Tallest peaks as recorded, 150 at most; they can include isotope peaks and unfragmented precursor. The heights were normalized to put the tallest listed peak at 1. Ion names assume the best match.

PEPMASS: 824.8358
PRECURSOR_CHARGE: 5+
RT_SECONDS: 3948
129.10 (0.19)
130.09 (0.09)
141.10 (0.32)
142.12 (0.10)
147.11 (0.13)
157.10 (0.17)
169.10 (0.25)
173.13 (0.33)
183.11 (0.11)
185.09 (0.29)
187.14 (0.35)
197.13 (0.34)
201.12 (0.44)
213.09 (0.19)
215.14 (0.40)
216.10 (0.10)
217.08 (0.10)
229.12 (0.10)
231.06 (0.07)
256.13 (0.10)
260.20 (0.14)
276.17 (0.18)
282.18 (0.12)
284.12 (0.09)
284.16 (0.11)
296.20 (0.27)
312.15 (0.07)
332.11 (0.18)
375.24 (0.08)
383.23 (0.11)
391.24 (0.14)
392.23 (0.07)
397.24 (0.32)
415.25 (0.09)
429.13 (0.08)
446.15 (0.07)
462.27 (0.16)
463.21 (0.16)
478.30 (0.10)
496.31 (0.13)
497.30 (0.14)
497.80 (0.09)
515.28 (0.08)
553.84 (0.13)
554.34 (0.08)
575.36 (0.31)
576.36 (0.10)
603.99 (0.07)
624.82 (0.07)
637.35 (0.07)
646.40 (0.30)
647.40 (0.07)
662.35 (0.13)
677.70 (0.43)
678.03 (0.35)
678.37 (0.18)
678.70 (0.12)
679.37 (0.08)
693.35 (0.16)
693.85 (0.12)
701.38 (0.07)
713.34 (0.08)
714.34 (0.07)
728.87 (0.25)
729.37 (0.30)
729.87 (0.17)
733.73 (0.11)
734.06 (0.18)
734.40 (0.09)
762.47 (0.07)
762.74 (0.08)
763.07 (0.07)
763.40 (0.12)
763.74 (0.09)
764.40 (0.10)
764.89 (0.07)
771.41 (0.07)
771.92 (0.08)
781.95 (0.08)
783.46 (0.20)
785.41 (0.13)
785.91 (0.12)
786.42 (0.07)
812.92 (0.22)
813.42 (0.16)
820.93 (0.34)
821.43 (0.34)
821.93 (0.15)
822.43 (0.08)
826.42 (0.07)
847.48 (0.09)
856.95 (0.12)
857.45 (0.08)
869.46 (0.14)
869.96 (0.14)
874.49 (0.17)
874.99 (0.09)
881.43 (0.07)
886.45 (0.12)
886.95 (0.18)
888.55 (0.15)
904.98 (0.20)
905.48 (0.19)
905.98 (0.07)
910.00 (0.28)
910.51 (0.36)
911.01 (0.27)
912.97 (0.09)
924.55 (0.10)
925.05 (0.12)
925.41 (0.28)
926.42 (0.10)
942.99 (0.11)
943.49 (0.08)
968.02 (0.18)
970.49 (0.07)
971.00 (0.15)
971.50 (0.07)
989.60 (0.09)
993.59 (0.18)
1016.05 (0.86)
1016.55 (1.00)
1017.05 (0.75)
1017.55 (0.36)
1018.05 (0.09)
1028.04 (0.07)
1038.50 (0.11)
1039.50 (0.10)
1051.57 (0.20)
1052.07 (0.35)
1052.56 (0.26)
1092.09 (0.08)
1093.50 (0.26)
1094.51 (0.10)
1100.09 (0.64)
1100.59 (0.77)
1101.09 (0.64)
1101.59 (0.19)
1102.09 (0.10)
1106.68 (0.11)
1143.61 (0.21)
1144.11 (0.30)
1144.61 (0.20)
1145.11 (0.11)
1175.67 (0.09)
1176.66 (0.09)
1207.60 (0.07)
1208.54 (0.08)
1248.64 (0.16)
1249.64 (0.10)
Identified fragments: y1 +K = 147.11 | y2 +L = 260.20 | y3 +M = 391.24 | y4 +A = 462.27 | y5 +L = 575.36 | y6 +A = 646.40 | y7 +H = 783.46 | y7++ = 392.23 | y9 +PL = 993.59 | y9++ = 497.30 | y10 +I = 1106.68 | y10++ = 553.84 | y15++ = 874.49 | y16++ +A = 910.00 | y18++ +PD = 1016.05 | y18+++ = 677.70 | y19++ +A = 1051.57 | y19+++ = 701.38 | y20++ +P = 1100.09 | y20+++ = 733.73 | y21++ +S = 1143.61 | y21+++ = 762.74 | b2 +LT = 215.14 | b4 +VT = 415.25 | b8 = 888.55 | b9 +T = 989.60 | b11 +GE = 1175.67 | y1-H2O = 129.10 | y1-NH3 = 130.09 | b2-H2O = 197.13 | b3-H2O = 296.20 | b4-H2O = 397.24 | b5-H2O = 496.31 | a2 = 187.14 | int. PA-CO = 141.10 | int. SP-CO = 157.10 | int. PA = 169.10 | int. TV-CO = 173.13 | int. TV-H2O = 183.11 | int. SP = 185.09 | int. TV = 201.12 | int. PD = 213.09 | int. TN = 216.10 | int. TD = 217.08 | int. DL = 229.12 | int. DD = 231.06 | int. SPA = 256.13 | int. FK = 276.17 | int. APD = 284.12 | int. TDD = 332.11 | int. VFK = 375.24 | int. NTDD = 446.15 | int. PDAWSR = 713.34 | y9++ 13C = 497.80 | y10++ 13C = 554.34 | y5 13C = 576.36 | y6 13C = 647.40 | y18+++ 13C = 678.03 | y18+++ 13C2 = 678.37 | y18+++ 13C3 = 678.70 | y20+++ 13C = 734.06 | y20+++ 13C2 = 734.40 | y21+++ 13C = 763.07 | y15++ 13C = 874.99 | y16++ 13C = 910.51 | y16++ 13C2 = 911.01 | y18++ 13C = 1016.55 | y18++ 13C2 = 1017.05 | y18++ 13C3 = 1017.55 | y19++ 13C = 1052.07 | y19++ 13C2 = 1052.56 | y20++ 13C = 1100.59 | y20++ 13C2 = 1101.09 | y20++ 13C3 = 1101.59 | y21++ 13C = 1144.11 | y21++ 13C2 = 1144.61 | y21++ 13C3 = 1145.11
Top hit: LTVTVFKVTGETNTDDLSPAPDAWSRPDIPLHALAMLK 0.99
Intensity explained: 67%; Source protein: Aconitate hydratase B (acnB, P36683); Neutral mass: 4119.143 Da

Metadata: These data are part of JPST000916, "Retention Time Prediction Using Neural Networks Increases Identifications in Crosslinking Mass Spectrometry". In terms of species, the sample is from Escherichia coli. Sample details: material: Fanconi anaemia monoubiquitin ligase complex; extract: SCX fractionation; fraction: SCX 17. Digestion enzyme: trypsin. Recorded on Q Exactive.